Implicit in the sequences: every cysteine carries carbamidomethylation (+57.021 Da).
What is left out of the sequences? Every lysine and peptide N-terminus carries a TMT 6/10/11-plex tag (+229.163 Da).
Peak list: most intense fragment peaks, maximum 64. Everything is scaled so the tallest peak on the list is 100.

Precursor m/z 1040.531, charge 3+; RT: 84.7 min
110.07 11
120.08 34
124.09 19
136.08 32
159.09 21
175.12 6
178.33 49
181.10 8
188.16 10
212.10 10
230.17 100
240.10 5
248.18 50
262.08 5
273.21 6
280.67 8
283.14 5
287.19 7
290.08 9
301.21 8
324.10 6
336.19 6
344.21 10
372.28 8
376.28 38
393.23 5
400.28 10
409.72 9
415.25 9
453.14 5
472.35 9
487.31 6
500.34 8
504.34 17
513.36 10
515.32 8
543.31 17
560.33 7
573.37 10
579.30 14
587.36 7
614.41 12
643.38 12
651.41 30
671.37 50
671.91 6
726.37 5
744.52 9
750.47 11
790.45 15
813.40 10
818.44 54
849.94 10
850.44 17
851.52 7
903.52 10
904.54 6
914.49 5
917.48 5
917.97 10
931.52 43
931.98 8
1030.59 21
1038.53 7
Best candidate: ANQQFLVYCEIDGSGNGWTVFQK 0.99
Elemental formula: C135[13C]8H213N33[15N]2O41S; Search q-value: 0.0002; Protein: Fibrinogen gamma chain (FGG, P02679); Location: 200-222; Observed mass: 3118.571 Da
Peak assignments:
120.08 imm F
136.08 imm Y
159.09 imm W
230.17 tag ion
262.08 int. CE-28
273.21 a1
290.08 int. CE
301.21 b1
324.10 int. YC
376.28 y1
415.25 b2
453.14 int. YCE
487.31 y2-17
504.34 y2
515.32 a3
543.31 b3
643.38 a4
651.41 y3
671.37 b4
750.47 y4
790.45 a5
818.44 b5
851.52 y5
903.52 a6
914.49 b6-17
931.52 b6
1030.59 b7

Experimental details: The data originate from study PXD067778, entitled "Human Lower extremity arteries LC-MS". The sample was obtained from Homo sapiens. The study screens proteins in lower extremity arteries from patients with type 2 diabetes and from non-diabetic controls to find therapeutic targets for diabetic vascular complications. Three diabetic and three control artery samples, obtained at amputation, were labelled with a 6-plex TMT and measured together in repeated injections. Sample conditions: material: lower extremity artery. The proteins underwent trypsin digestion. Fragmentation was carried out by HCD, with TripleTOF 5600 as the instrument.